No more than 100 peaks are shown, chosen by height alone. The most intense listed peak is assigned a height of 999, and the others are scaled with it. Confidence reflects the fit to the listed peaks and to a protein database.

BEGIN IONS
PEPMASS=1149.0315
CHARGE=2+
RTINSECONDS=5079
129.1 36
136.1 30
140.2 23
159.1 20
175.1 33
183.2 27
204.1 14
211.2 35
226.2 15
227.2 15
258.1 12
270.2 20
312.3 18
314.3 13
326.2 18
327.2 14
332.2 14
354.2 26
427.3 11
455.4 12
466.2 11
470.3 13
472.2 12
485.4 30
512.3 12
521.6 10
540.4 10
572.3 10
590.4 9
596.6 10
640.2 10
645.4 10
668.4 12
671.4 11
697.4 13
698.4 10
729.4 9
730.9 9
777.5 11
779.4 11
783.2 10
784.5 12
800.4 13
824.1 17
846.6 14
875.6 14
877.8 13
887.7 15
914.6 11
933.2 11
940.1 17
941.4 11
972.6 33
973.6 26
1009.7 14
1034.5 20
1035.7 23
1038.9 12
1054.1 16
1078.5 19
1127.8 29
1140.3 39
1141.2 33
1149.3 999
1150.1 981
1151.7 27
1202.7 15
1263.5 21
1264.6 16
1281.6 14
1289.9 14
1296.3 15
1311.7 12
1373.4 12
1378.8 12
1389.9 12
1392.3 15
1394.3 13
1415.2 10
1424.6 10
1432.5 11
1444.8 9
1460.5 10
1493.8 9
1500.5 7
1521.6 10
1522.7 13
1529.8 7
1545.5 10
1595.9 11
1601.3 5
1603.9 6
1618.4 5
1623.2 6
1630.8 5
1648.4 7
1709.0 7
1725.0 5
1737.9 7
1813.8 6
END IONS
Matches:
- (-17.03)-QLEMSYGTVRDSAVYEYFR	fairly high
PTMs: cyclisation to pyroglutamate on the N-terminus
Calculated monoisotopic mass: 2296.0470 Da
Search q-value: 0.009
Neutral mass: 2296.048 Da
Residues the ladder does not order: Q1-E3, M4-S5, Y6-D11, S12-V14, Y15-F18
Annotation:
| m/z | ion |
|---|---|
| 175.1 | y1 |
| 777.5 | y5 |
| 1034.5 | y8 |
| 972.6 | y16(2+) |
| 354.2 | b3 |
| 572.3 | b5 |
| 1263.5 | b11 |
| 1709.0 | y14-17 |
| 326.2 | a3 |
| 1140.3 | precursor-18(2+) |
| 136.1 | immonium Y |
| 1264.6 | b11 M+1 |

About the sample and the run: The sample under study is from Mus musculus. Sample conditions: strain: Swiss; material: brain synaptic membrane fraction; time: postnatal day 15; extract: immunoprecipitation, on-bead tryptic digest. Proteins were proteolysed with trypsin. Fragmentation by HCD; spectra measured on Orbitrap Fusion Lumos. MS2 resolution: low (0.5 m/z tolerance).